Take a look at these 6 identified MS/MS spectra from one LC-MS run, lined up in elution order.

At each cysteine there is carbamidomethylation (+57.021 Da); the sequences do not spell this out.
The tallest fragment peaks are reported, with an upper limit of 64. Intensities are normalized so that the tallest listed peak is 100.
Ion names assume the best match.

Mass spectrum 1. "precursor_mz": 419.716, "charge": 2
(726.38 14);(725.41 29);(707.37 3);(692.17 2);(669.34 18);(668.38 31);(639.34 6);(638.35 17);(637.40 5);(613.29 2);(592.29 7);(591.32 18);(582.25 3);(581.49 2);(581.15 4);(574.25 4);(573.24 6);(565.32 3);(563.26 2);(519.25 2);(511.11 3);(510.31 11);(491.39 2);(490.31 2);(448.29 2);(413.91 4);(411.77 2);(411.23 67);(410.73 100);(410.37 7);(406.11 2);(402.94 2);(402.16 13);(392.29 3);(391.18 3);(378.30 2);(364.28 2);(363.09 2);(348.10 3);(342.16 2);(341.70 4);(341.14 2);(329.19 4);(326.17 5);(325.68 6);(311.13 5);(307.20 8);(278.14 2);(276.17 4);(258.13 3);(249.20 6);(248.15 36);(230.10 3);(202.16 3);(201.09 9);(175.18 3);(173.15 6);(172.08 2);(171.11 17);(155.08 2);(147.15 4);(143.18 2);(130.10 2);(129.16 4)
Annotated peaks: 147.15 [y1 +K], 248.15 [y2 +T], 510.31 [y4 +FD], 668.38 [y6 +SA], 725.41 [y7 +G], 171.11 [b2 +IG], 258.13 [b3 +S], 329.19 [b4 +A], 591.32 [b6 +FD], 129.16 [y1-H2O], 707.37 [y7-H2O], 311.13 [b4-H2O], 573.24 [b6-H2O], 143.18 [a2], 448.29 [a5], 410.73 [precursor-H2O^2+], 592.29 [b6 M+1], 669.34 [y6 M+1], 726.38 [y7 M+1]
Peptide call: IGSAFDTK (99%)
Modified residues: none

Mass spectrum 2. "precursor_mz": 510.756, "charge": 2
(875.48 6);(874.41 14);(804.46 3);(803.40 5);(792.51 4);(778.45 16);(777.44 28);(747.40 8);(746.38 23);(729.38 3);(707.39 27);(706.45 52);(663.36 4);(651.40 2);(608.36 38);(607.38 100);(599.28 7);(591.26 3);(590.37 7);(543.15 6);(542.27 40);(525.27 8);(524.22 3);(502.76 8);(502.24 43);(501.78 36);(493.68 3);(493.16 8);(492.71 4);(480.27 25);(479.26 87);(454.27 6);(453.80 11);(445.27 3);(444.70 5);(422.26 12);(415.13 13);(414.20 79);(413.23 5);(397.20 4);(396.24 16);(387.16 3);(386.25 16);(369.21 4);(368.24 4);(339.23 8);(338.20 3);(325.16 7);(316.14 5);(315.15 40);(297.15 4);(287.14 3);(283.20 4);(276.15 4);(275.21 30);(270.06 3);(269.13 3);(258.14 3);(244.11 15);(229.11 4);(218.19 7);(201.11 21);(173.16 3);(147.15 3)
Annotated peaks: 147.15 [y1 +K], 218.19 [y2 +A], 275.21 [y3 +G], 422.26 [y4 +F], 479.26 [y5 +G], 607.38 [y6 +Q], 706.45 [y7 +V], 777.44 [y8 +A], 453.80 [y9^2+ +E], 244.11 [b3 +GGE], 315.15 [b4 +A], 414.20 [b5 +V], 542.27 [b6 +Q], 599.28 [b7 +G], 746.38 [b8 +F], 803.40 [b9 +G], 874.41 [b10 +A], 201.11 [y2-NH3], 258.14 [y3-NH3], 590.37 [y6-NH3], 297.15 [b4-H2O], 396.24 [b5-H2O], 524.22 [b6-H2O], 525.27 [b6-NH3], 729.38 [b8-NH3], 287.14 [a4], 386.25 [a5], 502.24 [precursor-H2O^2+], 397.20 [b5-H2O M+1], 415.13 [b5 M+1], 480.27 [y5 M+1], 543.15 [b6 M+1], 591.26 [y6-NH3 M+1], 608.36 [y6 M+1], 707.39 [y7 M+1], 747.40 [b8 M+1], 778.45 [y8 M+1], 804.46 [b9 M+1], 875.48 [b10 M+1]
Peptide call: GGEAVQGFGAK (99%)
Modified residues: none

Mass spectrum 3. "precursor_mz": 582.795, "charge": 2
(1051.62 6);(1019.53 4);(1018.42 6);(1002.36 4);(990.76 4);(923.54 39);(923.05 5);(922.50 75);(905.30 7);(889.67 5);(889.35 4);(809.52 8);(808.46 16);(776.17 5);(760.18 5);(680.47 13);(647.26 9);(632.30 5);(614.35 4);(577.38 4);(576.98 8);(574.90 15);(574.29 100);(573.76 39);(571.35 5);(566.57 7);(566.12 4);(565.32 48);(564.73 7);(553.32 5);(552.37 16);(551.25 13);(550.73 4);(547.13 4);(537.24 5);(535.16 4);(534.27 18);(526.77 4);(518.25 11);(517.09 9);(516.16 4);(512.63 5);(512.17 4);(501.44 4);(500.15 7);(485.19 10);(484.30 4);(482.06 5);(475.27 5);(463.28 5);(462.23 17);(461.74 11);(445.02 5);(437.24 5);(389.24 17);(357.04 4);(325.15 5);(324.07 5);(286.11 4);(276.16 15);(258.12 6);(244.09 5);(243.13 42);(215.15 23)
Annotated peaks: 276.16 [y2 +EK], 389.24 [y3 +L], 552.37 [y4 +Y], 680.47 [y5 +Q], 808.46 [y6 +Q], 922.50 [y7 +N], 462.23 [y7^2+], 1051.62 [y8 +E], 243.13 [b2 +IE], 485.19 [b4 +NQ], 1018.42 [b8], 258.12 [y2-H2O], 534.27 [y4-H2O], 215.15 [a2], 574.29 [precursor-H2O^2+], 535.16 [y4-H2O M+1], 553.32 [y4 M+1], 809.52 [y6 M+1], 1019.53 [b8 M+1]
Peptide call: IENQQYLEK (99%)
Modified residues: none

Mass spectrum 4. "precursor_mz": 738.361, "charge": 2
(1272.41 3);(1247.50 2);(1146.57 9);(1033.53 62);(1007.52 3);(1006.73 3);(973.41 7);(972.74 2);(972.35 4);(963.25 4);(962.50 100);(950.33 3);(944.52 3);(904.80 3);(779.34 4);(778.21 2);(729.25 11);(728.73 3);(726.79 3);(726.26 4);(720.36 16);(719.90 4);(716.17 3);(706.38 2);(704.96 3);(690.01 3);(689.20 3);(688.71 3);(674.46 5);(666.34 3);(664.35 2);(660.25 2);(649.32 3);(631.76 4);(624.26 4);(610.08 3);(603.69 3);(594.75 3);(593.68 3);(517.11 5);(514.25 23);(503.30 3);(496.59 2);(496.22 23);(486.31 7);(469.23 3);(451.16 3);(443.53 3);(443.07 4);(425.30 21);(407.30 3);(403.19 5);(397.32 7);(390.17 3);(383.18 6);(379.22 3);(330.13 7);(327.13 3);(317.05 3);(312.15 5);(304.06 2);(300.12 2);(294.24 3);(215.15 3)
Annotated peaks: 390.17 [y4], 649.32 [y7 +STA], 962.50 [y10 +PDT], 1033.53 [y11 +A], 1146.57 [y12 +I], 1247.50 [y13 +T], 330.13 [b3 +EVT], 514.25 [b5 +IA], 726.26 [b7 +PD], 944.52 [y10-H2O], 312.15 [b3-H2O], 425.30 [b4-H2O], 496.22 [b5-H2O], 486.31 [a5], 729.25 [precursor-H2O^2+]
Peptide call: EVTIAPDTSTAGEGK (99%)
Modified residues: none

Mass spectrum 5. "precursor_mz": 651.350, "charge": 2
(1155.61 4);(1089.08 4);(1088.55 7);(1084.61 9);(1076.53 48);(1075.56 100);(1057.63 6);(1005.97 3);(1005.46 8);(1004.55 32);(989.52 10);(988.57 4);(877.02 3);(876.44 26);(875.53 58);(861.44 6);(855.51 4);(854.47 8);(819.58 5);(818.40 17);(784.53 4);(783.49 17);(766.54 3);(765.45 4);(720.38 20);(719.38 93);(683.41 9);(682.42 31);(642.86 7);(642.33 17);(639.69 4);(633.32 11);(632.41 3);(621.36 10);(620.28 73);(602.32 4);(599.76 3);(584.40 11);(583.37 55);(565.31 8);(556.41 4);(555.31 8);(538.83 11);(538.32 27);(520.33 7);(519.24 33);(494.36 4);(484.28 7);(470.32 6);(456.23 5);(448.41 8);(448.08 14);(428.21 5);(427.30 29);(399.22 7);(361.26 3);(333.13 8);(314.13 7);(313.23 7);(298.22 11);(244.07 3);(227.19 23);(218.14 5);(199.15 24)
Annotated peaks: 218.14 [y2 +AK], 333.13 [y3 +D], 448.08 [y4 +D], 519.24 [y5 +A], 620.28 [y6 +T], 719.38 [y7 +V], 818.40 [y8 +V], 875.53 [y9 +G], 1004.55 [y10 +E], 1075.56 [y11 +A], 538.32 [y11^2+], 227.19 [b2 +LI], 298.22 [b3 +A], 427.30 [b4 +E], 484.28 [b5 +G], 583.37 [b6 +V], 682.42 [b7 +V], 783.49 [b8 +T], 854.47 [b9 +A], 1084.61 [b11 +DD], 1155.61 [b12 +A], 602.32 [y6-H2O], 1057.63 [y11-H2O], 565.31 [b6-H2O], 765.45 [b8-H2O], 199.15 [a2], 399.22 [a4], 456.23 [a5], 642.33 [precursor-H2O^2+], 428.21 [b4 M+1], 520.33 [y5 M+1], 584.40 [b6 M+1], 621.36 [y6 M+1], 683.41 [b7 M+1], 720.38 [y7 M+1], 784.53 [b8 M+1], 819.58 [y8 M+1], 855.51 [b9 M+1], 876.44 [y9 M+1], 1005.46 [y10 M+1], 1076.53 [y11 M+1]
Peptide call: LIAEGVVTADDAK (99%)
Modified residues: none

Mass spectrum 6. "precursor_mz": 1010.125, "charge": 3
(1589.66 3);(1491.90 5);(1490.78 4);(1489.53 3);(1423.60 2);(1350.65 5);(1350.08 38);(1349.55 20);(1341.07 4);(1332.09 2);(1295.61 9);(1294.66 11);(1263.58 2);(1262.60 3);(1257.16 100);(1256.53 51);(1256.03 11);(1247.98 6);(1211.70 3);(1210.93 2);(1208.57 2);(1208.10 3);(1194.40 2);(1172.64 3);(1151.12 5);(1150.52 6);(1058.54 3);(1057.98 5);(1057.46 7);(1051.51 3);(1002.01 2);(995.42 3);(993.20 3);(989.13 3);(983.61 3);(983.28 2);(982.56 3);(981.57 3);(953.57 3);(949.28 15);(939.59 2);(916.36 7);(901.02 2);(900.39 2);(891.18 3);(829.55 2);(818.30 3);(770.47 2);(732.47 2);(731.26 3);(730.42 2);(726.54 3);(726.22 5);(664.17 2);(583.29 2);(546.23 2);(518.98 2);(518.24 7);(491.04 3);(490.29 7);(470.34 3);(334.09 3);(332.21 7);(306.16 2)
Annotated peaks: 470.34 [y4], 583.29 [y5 +L], 981.57 [y9], 770.47 [y15^2+], 891.18 [y17^2+ +QI], 1256.53 [y24^2+], 1349.55 [y25^2+ +W], 332.21 [b3 +ALM[Oxidation]], 518.24 [b4 +W], 730.42 [b6 +PD], 916.36 [b8 +GE], 1489.53 [b13]
Peptide call: ALM[Oxidation]WPDGEGCDQIVDDGGDATLLLHEGK (90%)
Modified residues: oxidation on M3

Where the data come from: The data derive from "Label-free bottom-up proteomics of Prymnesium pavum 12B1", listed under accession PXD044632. The sample material stems from Prymnesium parvum. The proteins underwent trypsin digestion. Data were collected with CID fragmentation on Orbitrap Fusion. Low-resolution MS/MS; allow 0.5 m/z on fragment masses.